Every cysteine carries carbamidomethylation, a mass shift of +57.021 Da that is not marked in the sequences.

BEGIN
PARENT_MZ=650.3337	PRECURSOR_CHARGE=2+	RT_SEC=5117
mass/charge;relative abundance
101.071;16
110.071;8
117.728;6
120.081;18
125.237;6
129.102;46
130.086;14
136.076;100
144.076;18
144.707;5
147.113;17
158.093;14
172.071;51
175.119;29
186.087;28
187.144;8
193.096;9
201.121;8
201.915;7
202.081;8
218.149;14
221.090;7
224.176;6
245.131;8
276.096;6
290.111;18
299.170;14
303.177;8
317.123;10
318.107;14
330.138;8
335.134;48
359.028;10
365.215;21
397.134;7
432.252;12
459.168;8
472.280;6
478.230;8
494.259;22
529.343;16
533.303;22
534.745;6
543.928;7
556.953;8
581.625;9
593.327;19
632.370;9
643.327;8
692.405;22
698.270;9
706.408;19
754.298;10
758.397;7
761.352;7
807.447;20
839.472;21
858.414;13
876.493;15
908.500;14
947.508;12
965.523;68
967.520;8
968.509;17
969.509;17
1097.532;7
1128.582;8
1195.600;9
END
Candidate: NGYGTTLVEFAK [confident, 99%]
Elemental formula: C59H90N14O19 | Theoretical neutral mass: 1298.6507 Da | Precursor error: +1.7 ppm | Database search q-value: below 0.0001 | Organism: Bacillus atrophaeus | Order not shown by the fragments: N1-G2
Fragment matches:
120.081 immonium F
129.102 y1-18
130.086 y1-17
136.076 immonium Y
144.076 a2
147.113 y1
172.071 b2
193.096 internal GY-28
201.121 y2-17
218.149 y2
221.090 internal GY
317.123 b3-18
318.107 b3-17
335.134 b3
365.215 y3
494.259 y4
593.327 y5
706.408 y6
807.447 y7
908.500 y8
947.508 y9-18
965.523 y9
1128.582 y10

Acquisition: organism=Bacillus atrophaeus ATCC 9372. Sample conditions: strain: ATCC 9372; material: spores; extract: SDS-PAGE single band, trypsin digest. Digestion protease: trypsin. Data were collected on Q Exactive HF.